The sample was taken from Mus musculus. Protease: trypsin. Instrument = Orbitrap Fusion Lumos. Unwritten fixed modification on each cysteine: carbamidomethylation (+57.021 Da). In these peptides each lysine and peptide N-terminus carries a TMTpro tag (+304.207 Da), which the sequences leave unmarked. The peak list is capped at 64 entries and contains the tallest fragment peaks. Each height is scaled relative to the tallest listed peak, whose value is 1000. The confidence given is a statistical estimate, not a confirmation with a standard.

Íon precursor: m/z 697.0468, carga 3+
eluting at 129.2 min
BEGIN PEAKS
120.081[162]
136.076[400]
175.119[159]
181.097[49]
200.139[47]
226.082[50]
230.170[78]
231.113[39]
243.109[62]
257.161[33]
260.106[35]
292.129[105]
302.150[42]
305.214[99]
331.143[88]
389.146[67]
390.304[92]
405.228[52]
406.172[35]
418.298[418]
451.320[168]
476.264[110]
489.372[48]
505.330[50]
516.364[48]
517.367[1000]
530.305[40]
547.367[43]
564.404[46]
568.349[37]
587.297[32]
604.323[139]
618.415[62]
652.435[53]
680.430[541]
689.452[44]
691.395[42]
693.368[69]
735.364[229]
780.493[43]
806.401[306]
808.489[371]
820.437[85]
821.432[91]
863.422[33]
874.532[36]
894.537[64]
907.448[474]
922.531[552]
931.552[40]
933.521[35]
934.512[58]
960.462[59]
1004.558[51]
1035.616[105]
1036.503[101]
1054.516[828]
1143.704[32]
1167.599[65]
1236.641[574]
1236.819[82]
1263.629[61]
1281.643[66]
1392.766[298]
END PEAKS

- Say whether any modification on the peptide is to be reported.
  Nope.

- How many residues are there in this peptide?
  15 residues.

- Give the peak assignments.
  b2+ 517.37; y9+ 1054.52; b5+ 922.53; b3+ 680.43; y8+ 907.45; b1+ 418.30; imm(Y) 136.08; b4+ 808.49; y7+ 806.40; y6+ 735.36; imm(F) 120.08; y1+ 175.12; y5+ 604.32; y4+ 476.26; b6+ 1035.62; internal YQ 292.13; y9-H2O+ 1036.50; tag ion 305.21; a1+ 390.30; internal AMQ 331.14; y11+ 1281.64; y10+ 1167.60; a5+ 894.54; internal QN 243.11; y11-H2O+ 1263.63; a3+ 652.44; y3+ 405.23; a2+ 489.37; a4+ 780.49; internal MQ 260.11; internal YQN 406.17; y2-NH3+ 257.16; y5-NH3+ 587.30

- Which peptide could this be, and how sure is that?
  LVYQNIFTAMQAMVR
Reliability: 99%